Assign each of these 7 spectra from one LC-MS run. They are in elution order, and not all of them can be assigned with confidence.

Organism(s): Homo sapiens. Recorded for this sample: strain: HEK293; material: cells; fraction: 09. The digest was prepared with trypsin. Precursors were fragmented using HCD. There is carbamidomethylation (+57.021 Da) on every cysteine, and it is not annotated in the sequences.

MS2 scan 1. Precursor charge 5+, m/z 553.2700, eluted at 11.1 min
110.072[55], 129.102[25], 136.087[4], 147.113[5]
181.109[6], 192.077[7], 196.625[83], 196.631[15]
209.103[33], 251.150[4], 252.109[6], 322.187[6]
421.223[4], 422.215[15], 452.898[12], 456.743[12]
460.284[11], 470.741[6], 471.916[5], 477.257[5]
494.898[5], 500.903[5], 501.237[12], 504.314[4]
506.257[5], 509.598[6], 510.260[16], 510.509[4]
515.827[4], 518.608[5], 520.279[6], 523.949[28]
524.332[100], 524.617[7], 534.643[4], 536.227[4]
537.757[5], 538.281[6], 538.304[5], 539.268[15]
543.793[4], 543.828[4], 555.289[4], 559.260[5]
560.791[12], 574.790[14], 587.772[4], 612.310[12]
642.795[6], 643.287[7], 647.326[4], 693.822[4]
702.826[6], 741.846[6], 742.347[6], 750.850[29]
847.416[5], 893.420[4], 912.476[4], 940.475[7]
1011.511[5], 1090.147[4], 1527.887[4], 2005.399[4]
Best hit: AHLTSHIHNHLPTQGHSGSHGPSHSK via the M+1 peak
ID confidence: medium, 70%
Alternatives: AHLTSHIHNHLPTQ(deam)GHSGSHGPSHSK (very low, 20%)
Matched peaks (best match):
110.072[55] <immonium H>, 129.102[25] <y1-H2O+>, 136.087[4] <?>, 147.113[5] <y1+>
181.109[6] <a2+>, 192.077[7] <?>, 196.625[83] <?>, 196.631[15] <?>
209.103[33] <b2+>, 251.150[4] <?>, 252.109[6] <?>, 322.187[6] <b3+>
421.223[4] <b11+++>, 422.215[15] <?>, 452.898[12] <?>, 456.743[12] <?>
460.284[11] <?>, 470.741[6] <?>, 471.916[5] <?>, 477.257[5] <?>
494.898[5] <?>, 500.903[5] <y15+++>, 501.237[12] <y15+++ isotope>, 504.314[4] <?>
506.257[5] <b9++>, 509.598[6] <?>, 510.260[16] <?>, 510.509[4] <?>
515.827[4] <?>, 518.608[5] <?>, 520.279[6] <?>, 523.949[28] <?>
524.332[100] <?>, 524.617[7] <?>, 534.643[4] <?>, 536.227[4] <?>
537.757[5] <?>, 538.281[6] <?>, 538.304[5] <?>, 539.268[15] <?>
543.793[4] <?>, 543.828[4] <?>, 555.289[4] <y5+>, 559.260[5] <y11++>
560.791[12] <?>, 574.790[14] <b10++>, 587.772[4] <y12++>, 612.310[12] <y6+>
642.795[6] <y13-H2O++>, 643.287[7] <y13-NH3++>, 647.326[4] <b6+>, 693.822[4] <?>
702.826[6] <?>, 741.846[6] <y15-H2O++>, 742.347[6] <y15-H2O++ isotope>, 750.850[29] <y15++>
847.416[5] <?>, 893.420[4] <y9+>, 912.476[4] <?>, 940.475[7] <?>
1011.511[5] <b9+>, 1090.147[4] <?>, 1527.887[4] <?>, 2005.399[4] <?>

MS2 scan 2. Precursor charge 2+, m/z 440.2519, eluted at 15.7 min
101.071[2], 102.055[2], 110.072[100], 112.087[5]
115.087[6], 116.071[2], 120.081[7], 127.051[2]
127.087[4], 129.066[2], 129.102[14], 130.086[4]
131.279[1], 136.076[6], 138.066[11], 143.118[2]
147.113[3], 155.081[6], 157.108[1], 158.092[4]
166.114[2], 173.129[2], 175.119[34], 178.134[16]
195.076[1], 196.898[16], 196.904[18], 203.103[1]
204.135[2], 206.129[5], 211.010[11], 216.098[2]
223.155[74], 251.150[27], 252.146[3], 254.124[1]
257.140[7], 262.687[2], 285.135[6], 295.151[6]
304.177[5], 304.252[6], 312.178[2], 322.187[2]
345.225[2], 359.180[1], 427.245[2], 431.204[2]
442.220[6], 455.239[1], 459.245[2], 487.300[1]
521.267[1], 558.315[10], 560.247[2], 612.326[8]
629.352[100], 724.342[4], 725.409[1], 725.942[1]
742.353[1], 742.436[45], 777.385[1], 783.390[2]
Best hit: HIAVFHR
ID confidence: high, 99%
Alternatives: n/a
Mods: none
Formula: C41H62N14O8
Share of listed intensity explained: 72%
Matched peaks:
101.071[2] <?>, 102.055[2] <?>, 110.072[100] <immonium H>, 112.087[5] <immonium R-NH3>
115.087[6] <?>, 116.071[2] <?>, 120.081[7] <immonium F>, 127.051[2] <?>
127.087[4] <?>, 129.066[2] <?>, 129.102[14] <?>, 130.086[4] <?>
131.279[1] <?>, 136.076[6] <?>, 138.066[11] <?>, 143.118[2] <?>
147.113[3] <?>, 155.081[6] <?>, 157.108[1] <y1-H2O+>, 158.092[4] <y1-NH3+>
166.114[2] <?>, 173.129[2] <?>, 175.119[34] <y1+>, 178.134[16] <?>
195.076[1] <?>, 196.898[16] <?>, 196.904[18] <?>, 203.103[1] <?>
204.135[2] <?>, 206.129[5] <?>, 211.010[11] <?>, 216.098[2] <?>
223.155[74] <a2+>, 251.150[27] <b2+>, 252.146[3] <?>, 254.124[1] <?>
257.140[7] <internal FH-CO>, 262.687[2] <?>, 285.135[6] <internal FH>, 295.151[6] <y2-NH3+>
304.177[5] <b3-H2O+>, 304.252[6] <?>, 312.178[2] <y2+>, 322.187[2] <b3+>
345.225[2] <?>, 359.180[1] <?>, 427.245[2] <?>, 431.204[2] <?>
442.220[6] <y3-NH3+>, 455.239[1] <internal AVFH>, 459.245[2] <y3+>, 487.300[1] <?>
521.267[1] <?>, 558.315[10] <y4+>, 560.247[2] <?>, 612.326[8] <y5-NH3+>
629.352[100] <y5+>, 724.342[4] <?>, 725.409[1] <y6-NH3+>, 725.942[1] <?>
742.353[1] <?>, 742.436[45] <y6+>, 777.385[1] <?>, 783.390[2] <?>

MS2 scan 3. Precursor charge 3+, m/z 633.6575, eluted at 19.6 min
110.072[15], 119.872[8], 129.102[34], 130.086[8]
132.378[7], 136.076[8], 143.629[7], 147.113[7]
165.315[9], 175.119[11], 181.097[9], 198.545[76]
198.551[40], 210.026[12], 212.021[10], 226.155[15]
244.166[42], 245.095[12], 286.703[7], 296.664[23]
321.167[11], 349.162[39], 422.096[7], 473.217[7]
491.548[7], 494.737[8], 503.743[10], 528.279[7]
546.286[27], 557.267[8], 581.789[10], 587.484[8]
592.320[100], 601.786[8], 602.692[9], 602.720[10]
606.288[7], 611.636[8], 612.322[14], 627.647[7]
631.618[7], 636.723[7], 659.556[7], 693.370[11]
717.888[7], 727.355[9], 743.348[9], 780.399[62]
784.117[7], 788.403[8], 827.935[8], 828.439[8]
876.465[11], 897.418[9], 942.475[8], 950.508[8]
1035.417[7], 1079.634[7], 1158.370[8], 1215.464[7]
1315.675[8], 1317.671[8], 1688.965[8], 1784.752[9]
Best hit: M(ox)PGGPKPGGGPGLSTPGGHPK
ID confidence: high, 99%
Alternatives: n/a
Mods: oxidation on M1
Formula: C82H131N25O25S
Share of listed intensity explained: 52%
Matched peaks:
110.072[15] <immonium H>, 119.872[8] <?>, 129.102[34] <y1-H2O+>, 130.086[8] <y1-NH3+>
132.378[7] <?>, 136.076[8] <?>, 143.629[7] <?>, 147.113[7] <y1+>
165.315[9] <?>, 175.119[11] <?>, 181.097[9] <b2-CH4SO+>, 198.545[76] <?>
198.551[40] <?>, 210.026[12] <?>, 212.021[10] <?>, 226.155[15] <y2-H2O+>
244.166[42] <y2+>, 245.095[12] <b2+>, 286.703[7] <?>, 296.664[23] <y6++>
321.167[11] <?>, 349.162[39] <internal PGGH>, 422.096[7] <?>, 473.217[7] <?>
491.548[7] <?>, 494.737[8] <b12-H2O++>, 503.743[10] <b12++>, 528.279[7] <?>
546.286[27] <?>, 557.267[8] <?>, 581.789[10] <?>, 587.484[8] <?>
592.320[100] <y6+>, 601.786[8] <?>, 602.692[9] <?>, 602.720[10] <?>
606.288[7] <?>, 611.636[8] <?>, 612.322[14] <precursor-CH4SO+++>, 627.647[7] <precursor-H2O+++>
631.618[7] <?>, 636.723[7] <?>, 659.556[7] <?>, 693.370[11] <y7+>
717.888[7] <?>, 727.355[9] <?>, 743.348[9] <?>, 780.399[62] <y8+>
784.117[7] <?>, 788.403[8] <b10-CH4SO+>, 827.935[8] <y19++>, 828.439[8] <y19++ isotope>
876.465[11] <y20++>, 897.418[9] <?>, 942.475[8] <b12-CH4SO+>, 950.508[8] <y10+>
1035.417[7] <?>, 1079.634[7] <?>, 1158.370[8] <?>, 1215.464[7] <?>
1315.675[8] <y15+>, 1317.671[8] <?>, 1688.965[8] <?>, 1784.752[9] <?>

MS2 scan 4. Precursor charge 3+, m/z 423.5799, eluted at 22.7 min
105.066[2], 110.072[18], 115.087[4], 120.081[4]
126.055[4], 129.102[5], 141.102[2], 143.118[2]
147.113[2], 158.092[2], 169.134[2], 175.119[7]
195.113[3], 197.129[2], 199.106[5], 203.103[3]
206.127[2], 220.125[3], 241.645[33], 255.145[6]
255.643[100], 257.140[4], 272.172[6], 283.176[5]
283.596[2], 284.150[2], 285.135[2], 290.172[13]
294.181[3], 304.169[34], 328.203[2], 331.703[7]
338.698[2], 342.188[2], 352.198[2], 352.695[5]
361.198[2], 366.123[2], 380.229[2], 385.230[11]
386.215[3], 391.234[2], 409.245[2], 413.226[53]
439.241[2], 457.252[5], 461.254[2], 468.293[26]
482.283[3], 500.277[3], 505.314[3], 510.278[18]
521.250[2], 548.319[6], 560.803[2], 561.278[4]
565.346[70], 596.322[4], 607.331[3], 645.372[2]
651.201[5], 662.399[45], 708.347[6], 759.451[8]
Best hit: GRGAAPPPPPVPR
ID confidence: high, 99%
Alternatives: n/a
Mods: none
Formula: C57H93N19O14
Share of listed intensity explained: 72%
Matched peaks:
105.066[2] <?>, 110.072[18] <?>, 115.087[4] <?>, 120.081[4] <?>
126.055[4] <?>, 129.102[5] <?>, 141.102[2] <?>, 143.118[2] <?>
147.113[2] <?>, 158.092[2] <y1-NH3+>, 169.134[2] <internal PV-CO>, 175.119[7] <y1+>
195.113[3] <internal PP>, 197.129[2] <internal PV>, 199.106[5] <?>, 203.103[3] <?>
206.127[2] <?>, 220.125[3] <?>, 241.645[33] <?>, 255.145[6] <y2-NH3+>
255.643[100] <b6++>, 257.140[4] <?>, 272.172[6] <y2+>, 283.176[5] <y5++>
283.596[2] <?>, 284.150[2] <?>, 285.135[2] <?>, 290.172[13] <?>
294.181[3] <internal PPV>, 304.169[34] <b7++>, 328.203[2] <?>, 331.703[7] <y6++>
338.698[2] <?>, 342.188[2] <b4+>, 352.198[2] <?>, 352.695[5] <b8++>
361.198[2] <?>, 366.123[2] <?>, 380.229[2] <y7++>, 385.230[11] <a5+>
386.215[3] <?>, 391.234[2] <internal PPPV>, 409.245[2] <?>, 413.226[53] <b5+>
439.241[2] <?>, 457.252[5] <?>, 461.254[2] <?>, 468.293[26] <y4+>
482.283[3] <a6+>, 500.277[3] <?>, 505.314[3] <?>, 510.278[18] <b6+>
521.250[2] <?>, 548.319[6] <y5-NH3+>, 560.803[2] <?>, 561.278[4] <?>
565.346[70] <y5+>, 596.322[4] <?>, 607.331[3] <b7+>, 645.372[2] <y6-NH3+>
651.201[5] <?>, 662.399[45] <y6+>, 708.347[6] <?>, 759.451[8] <y7+>

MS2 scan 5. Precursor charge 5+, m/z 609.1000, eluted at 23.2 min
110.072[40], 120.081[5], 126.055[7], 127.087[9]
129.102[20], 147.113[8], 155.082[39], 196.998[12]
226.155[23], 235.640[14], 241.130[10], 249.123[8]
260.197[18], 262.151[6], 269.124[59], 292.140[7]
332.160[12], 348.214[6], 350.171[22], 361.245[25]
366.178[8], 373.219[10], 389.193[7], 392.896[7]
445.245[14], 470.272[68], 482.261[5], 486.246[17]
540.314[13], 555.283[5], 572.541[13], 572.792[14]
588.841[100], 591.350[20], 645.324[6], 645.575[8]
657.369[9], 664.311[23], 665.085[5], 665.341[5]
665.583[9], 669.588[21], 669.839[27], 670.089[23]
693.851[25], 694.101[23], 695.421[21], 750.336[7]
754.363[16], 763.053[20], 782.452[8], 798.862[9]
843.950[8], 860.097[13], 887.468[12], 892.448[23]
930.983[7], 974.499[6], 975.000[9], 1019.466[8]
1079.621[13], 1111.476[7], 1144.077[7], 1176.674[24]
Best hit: PGNPPPGHPGGQSSSGTSQHPPSLSPKPPTR via the M+1 peak
ID confidence: medium, 65%
Alternatives: PGNPPPGHPGGQ(deam)SSSGTSQHPPSLSPKPPTR (very low, 25%)
Matched peaks (best match):
110.072[40] <immonium H>, 120.081[5] <?>, 126.055[7] <?>, 127.087[9] <a2+>
129.102[20] <?>, 147.113[8] <?>, 155.082[39] <b2+>, 196.998[12] <?>
226.155[23] <internal PK>, 235.640[14] <y4++>, 241.130[10] <a3+>, 249.123[8] <?>
260.197[18] <?>, 262.151[6] <?>, 269.124[59] <b3+>, 292.140[7] <internal PGH>
332.160[12] <?>, 348.214[6] <y6++>, 350.171[22] <?>, 361.245[25] <?>
366.178[8] <b4+>, 373.219[10] <y3+>, 389.193[7] <internal PPGH>, 392.896[7] <y11+++>
445.245[14] <?>, 470.272[68] <y4+>, 482.261[5] <internal PPSLS>, 486.246[17] <internal PPPGH>
540.314[13] <y10++>, 555.283[5] <y28^5>, 572.541[13] <?>, 572.792[14] <?>
588.841[100] <y11++>, 591.350[20] <?>, 645.324[6] <?>, 645.575[8] <?>
657.369[9] <y12++>, 664.311[23] <?>, 665.085[5] <?>, 665.341[5] <?>
665.583[9] <?>, 669.588[21] <?>, 669.839[27] <?>, 670.089[23] <?>
693.851[25] <?>, 694.101[23] <?>, 695.421[21] <y6+>, 750.336[7] <?>
754.363[16] <b8+>, 763.053[20] <y23+++>, 782.452[8] <y7+>, 798.862[9] <?>
843.950[8] <y16++>, 860.097[13] <y26+++>, 887.468[12] <y17++>, 892.448[23] <y27+++>
930.983[7] <y18++>, 974.499[6] <y19++>, 975.000[9] <y19++ isotope>, 1019.466[8] <?>
1079.621[13] <y10+>, 1111.476[7] <?>, 1144.077[7] <y23++>, 1176.674[24] <y11+>

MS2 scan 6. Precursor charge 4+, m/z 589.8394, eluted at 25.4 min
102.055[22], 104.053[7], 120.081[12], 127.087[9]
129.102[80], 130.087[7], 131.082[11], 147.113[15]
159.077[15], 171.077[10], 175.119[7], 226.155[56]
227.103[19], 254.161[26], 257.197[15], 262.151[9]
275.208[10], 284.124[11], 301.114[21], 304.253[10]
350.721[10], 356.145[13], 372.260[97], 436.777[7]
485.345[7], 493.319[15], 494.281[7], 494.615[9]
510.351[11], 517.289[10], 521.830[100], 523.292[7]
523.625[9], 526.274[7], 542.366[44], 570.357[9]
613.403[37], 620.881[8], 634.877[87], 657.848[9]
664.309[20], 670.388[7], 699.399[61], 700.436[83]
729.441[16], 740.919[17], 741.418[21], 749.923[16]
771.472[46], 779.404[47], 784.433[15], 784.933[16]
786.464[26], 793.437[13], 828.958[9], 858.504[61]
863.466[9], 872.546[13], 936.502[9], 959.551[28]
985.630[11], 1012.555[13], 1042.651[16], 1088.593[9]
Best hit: KKPRPPPALGPEETSASAGLPKK
ID confidence: high, 99%
Alternatives: n/a
Mods: none
Formula: C105H178N30O31
Share of listed intensity explained: 81%
Matched peaks:
102.055[22] <immonium E>, 104.053[7] <?>, 120.081[12] <?>, 127.087[9] <?>
129.102[80] <b2++>, 130.087[7] <y1-NH3+>, 131.082[11] <internal SA-CO>, 147.113[15] <y1+>
159.077[15] <internal SA>, 171.077[10] <?>, 175.119[7] <?>, 226.155[56] <internal KP>
227.103[19] <internal PE>, 254.161[26] <internal PR>, 257.197[15] <b2+>, 262.151[9] <?>
275.208[10] <y2+>, 284.124[11] <internal GPE>, 301.114[21] <?>, 304.253[10] <?>
350.721[10] <y7++>, 356.145[13] <internal PEE>, 372.260[97] <y3+>, 436.777[7] <b8++>
485.345[7] <y4+>, 493.319[15] <b9++>, 494.281[7] <?>, 494.615[9] <?>
510.351[11] <b4+>, 517.289[10] <?>, 521.830[100] <b10++>, 523.292[7] <?>
523.625[9] <?>, 526.274[7] <?>, 542.366[44] <y5+>, 570.357[9] <b11++>
613.403[37] <y6+>, 620.881[8] <?>, 634.877[87] <b12++>, 657.848[9] <y13++>
664.309[20] <?>, 670.388[7] <?>, 699.399[61] <b13++>, 700.436[83] <y7+>
729.441[16] <?>, 740.919[17] <b14-H2O++>, 741.418[21] <b14-H2O++ isotope>, 749.923[16] <b14++>
771.472[46] <y8+>, 779.404[47] <?>, 784.433[15] <b15-H2O++>, 784.933[16] <b15-H2O++ isotope>
786.464[26] <?>, 793.437[13] <b15++>, 828.958[9] <b16++>, 858.504[61] <y9+>
863.466[9] <b17-H2O++>, 872.546[13] <b8+>, 936.502[9] <b19++>, 959.551[28] <y10+>
985.630[11] <b9+>, 1012.555[13] <?>, 1042.651[16] <b10+>, 1088.593[9] <y11+>

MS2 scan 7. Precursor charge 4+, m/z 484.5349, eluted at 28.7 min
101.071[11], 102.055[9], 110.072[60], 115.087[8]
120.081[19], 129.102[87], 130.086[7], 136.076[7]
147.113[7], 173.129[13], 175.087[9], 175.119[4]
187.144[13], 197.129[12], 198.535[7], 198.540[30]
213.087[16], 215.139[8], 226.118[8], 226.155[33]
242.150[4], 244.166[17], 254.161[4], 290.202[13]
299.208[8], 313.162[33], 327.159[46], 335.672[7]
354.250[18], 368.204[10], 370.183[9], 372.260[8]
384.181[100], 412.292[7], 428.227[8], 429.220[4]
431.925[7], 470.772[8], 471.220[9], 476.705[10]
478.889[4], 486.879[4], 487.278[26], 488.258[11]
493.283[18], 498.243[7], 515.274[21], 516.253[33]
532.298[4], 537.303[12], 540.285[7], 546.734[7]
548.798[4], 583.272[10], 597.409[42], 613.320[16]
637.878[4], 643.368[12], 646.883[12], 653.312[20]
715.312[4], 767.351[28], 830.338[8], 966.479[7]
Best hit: RPNFKPDIQEIPKKPK
ID confidence: high, 99%
Alternatives: n/a
Mods: none
Formula: C89H147N25O23
Share of listed intensity explained: 40%
Matched peaks:
101.071[11] <immonium Q>, 102.055[9] <immonium E>, 110.072[60] <?>, 115.087[8] <?>
120.081[19] <immonium F>, 129.102[87] <y1-H2O+>, 130.086[7] <y1-NH3+>, 136.076[7] <?>
147.113[7] <y1+>, 173.129[13] <?>, 175.087[9] <?>, 175.119[4] <?>
187.144[13] <?>, 197.129[12] <?>, 198.535[7] <?>, 198.540[30] <?>
213.087[16] <?>, 215.139[8] <?>, 226.118[8] <?>, 226.155[33] <y2-H2O+>
242.150[4] <?>, 244.166[17] <y2+>, 254.161[4] <b2+>, 290.202[13] <?>
299.208[8] <y5++>, 313.162[33] <?>, 327.159[46] <?>, 335.672[7] <?>
354.250[18] <y3-H2O+>, 368.204[10] <b3+>, 370.183[9] <?>, 372.260[8] <y3+>
384.181[100] <?>, 412.292[7] <?>, 428.227[8] <b7++>, 429.220[4] <?>
431.925[7] <?>, 470.772[8] <?>, 471.220[9] <?>, 476.705[10] <?>
478.889[4] <?>, 486.879[4] <?>, 487.278[26] <a4+>, 488.258[11] <?>
493.283[18] <?>, 498.243[7] <b4-NH3+>, 515.274[21] <b4+>, 516.253[33] <?>
532.298[4] <?>, 537.303[12] <?>, 540.285[7] <b9-NH3++>, 546.734[7] <?>
548.798[4] <b9++>, 583.272[10] <internal PDIQE>, 597.409[42] <y5+>, 613.320[16] <b10++>
637.878[4] <y11-H2O++>, 643.368[12] <b5+>, 646.883[12] <y11++>, 653.312[20] <?>
715.312[4] <?>, 767.351[28] <?>, 830.338[8] <?>, 966.479[7] <?>